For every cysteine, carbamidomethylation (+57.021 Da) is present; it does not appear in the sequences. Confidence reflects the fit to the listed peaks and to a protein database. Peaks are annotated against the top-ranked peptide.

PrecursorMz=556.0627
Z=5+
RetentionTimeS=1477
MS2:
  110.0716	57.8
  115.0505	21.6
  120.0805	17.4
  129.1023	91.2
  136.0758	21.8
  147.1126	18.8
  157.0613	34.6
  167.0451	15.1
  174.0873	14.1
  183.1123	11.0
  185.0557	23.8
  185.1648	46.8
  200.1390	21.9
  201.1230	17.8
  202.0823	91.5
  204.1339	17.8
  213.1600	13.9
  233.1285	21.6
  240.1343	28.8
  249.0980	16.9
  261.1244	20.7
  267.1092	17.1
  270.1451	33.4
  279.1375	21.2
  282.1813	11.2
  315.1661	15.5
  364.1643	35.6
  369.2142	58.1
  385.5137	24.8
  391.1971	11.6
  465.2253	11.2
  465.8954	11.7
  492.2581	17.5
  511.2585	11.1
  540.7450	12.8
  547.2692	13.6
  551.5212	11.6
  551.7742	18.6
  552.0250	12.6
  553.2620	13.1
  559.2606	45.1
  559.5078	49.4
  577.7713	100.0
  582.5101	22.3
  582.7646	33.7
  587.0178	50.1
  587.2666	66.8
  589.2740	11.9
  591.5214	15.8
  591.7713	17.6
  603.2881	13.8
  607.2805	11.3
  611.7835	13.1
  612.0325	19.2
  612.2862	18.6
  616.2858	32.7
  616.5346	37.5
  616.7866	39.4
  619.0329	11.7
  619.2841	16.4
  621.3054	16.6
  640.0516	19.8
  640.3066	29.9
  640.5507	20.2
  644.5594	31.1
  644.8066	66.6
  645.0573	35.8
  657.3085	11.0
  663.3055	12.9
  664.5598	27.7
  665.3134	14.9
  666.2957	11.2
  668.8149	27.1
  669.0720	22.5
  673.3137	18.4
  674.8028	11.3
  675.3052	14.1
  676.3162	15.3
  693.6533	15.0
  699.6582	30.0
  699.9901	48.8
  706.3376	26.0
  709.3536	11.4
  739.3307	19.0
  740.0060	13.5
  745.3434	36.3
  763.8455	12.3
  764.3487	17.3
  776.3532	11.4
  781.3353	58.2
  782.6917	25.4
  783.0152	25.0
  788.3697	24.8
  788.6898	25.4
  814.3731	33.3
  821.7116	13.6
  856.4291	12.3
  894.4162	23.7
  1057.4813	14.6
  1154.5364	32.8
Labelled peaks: 577.7713 y9 2+, 202.0823 b2, 129.1023 y1-H2O, 781.3353 y6, 110.0716 immonium H, 699.9901 y17 3+ 13C, 616.7866 b11-H2O 2+, 745.3434 y18 3+, 364.1643 y3, 814.3731 y13 2+, 1154.5364 y9, 699.6582 y17 3+, 706.3376 y11 2+, 385.5137 y9 3+, 185.0557 b2-NH3, 894.4162 y7, 136.0758 immonium Y, 739.3307 b13-NH3 2+, 147.1126 y1, 204.1339 y2, 492.2581 y4, 120.0805 immonium F, 764.3487 y12 2+ 13C, 621.3054 y5, 315.1661 b3, 1057.4813 y8, 675.3052 b12-NH3 2+ 13C, 174.0873 a2, 603.2881 y5-H2O, 663.3055 b6-NH3, 763.8455 y12 2+, 674.8028 b12-NH3 2+
Sequences that fit:
1. SNLVEHGQFHTDEKPYICEKCGK - 99%
Mods: only the fixed ones; Elemental formula: C119H182N34O39S2; Monoisotopic mass: 2775.2745 Da; Precursor mass error: +0.9 ppm; Cleavages seen: 16 of 22; Measured neutral mass: 2775.277 Da; Residues the ladder does not order: S1-N2, V4-E5, G7-H10, E13-K14

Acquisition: How were the ions fragmented? By HCD. The peptides are synthetic standards.